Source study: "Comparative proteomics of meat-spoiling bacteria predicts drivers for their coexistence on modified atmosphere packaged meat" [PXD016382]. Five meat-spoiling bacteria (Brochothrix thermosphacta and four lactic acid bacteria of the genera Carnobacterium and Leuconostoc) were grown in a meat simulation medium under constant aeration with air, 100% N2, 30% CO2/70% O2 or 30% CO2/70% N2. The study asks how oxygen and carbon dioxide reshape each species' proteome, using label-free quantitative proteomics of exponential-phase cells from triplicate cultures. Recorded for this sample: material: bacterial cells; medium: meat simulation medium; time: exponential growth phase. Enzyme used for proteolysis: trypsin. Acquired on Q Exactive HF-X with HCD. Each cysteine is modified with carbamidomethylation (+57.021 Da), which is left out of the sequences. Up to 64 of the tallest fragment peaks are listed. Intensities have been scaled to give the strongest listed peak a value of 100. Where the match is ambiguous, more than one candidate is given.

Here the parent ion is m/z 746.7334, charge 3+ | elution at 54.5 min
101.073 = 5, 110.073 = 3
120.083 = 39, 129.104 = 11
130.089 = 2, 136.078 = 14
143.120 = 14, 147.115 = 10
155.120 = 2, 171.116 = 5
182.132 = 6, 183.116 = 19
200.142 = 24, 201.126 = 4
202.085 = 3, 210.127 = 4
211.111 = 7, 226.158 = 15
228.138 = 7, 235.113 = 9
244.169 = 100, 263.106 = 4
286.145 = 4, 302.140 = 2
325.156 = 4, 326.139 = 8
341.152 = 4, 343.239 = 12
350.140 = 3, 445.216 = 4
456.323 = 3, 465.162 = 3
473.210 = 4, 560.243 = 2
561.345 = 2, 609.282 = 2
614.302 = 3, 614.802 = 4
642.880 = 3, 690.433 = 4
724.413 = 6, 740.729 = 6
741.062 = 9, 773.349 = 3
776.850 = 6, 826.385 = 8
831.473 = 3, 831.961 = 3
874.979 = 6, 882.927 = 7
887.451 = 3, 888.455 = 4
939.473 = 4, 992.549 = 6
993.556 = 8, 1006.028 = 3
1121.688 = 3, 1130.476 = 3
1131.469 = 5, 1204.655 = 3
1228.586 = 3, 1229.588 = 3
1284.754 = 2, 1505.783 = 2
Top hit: QVDFSDVYYTSHQVILVPK
Est. probability: 99%
Mass error: +18.5 ppm | Intensity explained: 73% | Backbone bonds with an ion: 9 of 18 | Precursor neutral mass: 2237.178 Da
Peak labels:
mz,ion
101.07,a(1)
110.07,imm(H)
120.08,imm(F)
129.10,y(1)-H2O
130.09,y(1)-NH3
136.08,imm(Y)
147.12,y(1)
200.14,a(2)
210.13,b(2)-H2O
211.11,b(2)-NH3
226.16,y(2)-H2O
228.14,b(2)
235.11,internal FS
244.17,y(2)
263.11,internal DF
302.14,internal SDV
325.16,b(3)-H2O
326.14,b(3)-NH3
343.24,y(3)
350.14,internal DFS
456.32,y(4)
473.21,b(4)-NH3
560.24,b(5)-NH3
561.35,y(10)++
642.88,y(11)++
724.41,y(12)++
740.73,prec-H2O+++
741.06,prec-NH3+++
776.85,b(13)-H2O++
826.39,b(14)-H2O++
874.98,y(15)++
882.93,b(15)-H2O++
939.47,b(16)-H2O++
1006.03,y(17)++
1121.69,y(10)
1284.75,y(11)